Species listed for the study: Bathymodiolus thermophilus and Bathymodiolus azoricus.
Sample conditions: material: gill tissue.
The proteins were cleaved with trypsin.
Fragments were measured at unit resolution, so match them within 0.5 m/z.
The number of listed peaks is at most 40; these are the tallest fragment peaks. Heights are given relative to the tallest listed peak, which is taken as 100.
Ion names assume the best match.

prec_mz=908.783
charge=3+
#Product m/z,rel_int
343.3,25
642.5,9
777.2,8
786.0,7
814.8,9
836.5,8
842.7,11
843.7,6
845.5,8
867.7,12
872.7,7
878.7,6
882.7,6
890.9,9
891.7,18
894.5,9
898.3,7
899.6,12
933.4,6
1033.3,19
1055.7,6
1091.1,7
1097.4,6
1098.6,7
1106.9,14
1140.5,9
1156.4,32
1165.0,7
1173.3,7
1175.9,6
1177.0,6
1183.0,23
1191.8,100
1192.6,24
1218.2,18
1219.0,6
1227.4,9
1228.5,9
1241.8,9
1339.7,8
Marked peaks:
- y3+, 343.3
- y6+, 642.5
- b16++ or y16++, 814.8
- y8+, 842.7
- b21-H2O++, 1033.3
- b22++, 1106.9
- b23++, 1156.4
- b24++, 1191.8
- b25-H2O++, 1218.2
- b25++, 1227.4
- b13+, 1339.7
Sequence: TATITYTDTAGNESNSAIASLEVAAPR
Estimated confidence: very likely, 90%
Alternative assignments: none close
Modifications: none
Formula: C114H186N32O45
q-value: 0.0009
Stretches of unproven order: T1-E13, S14-A19, S20-L21, P26-R27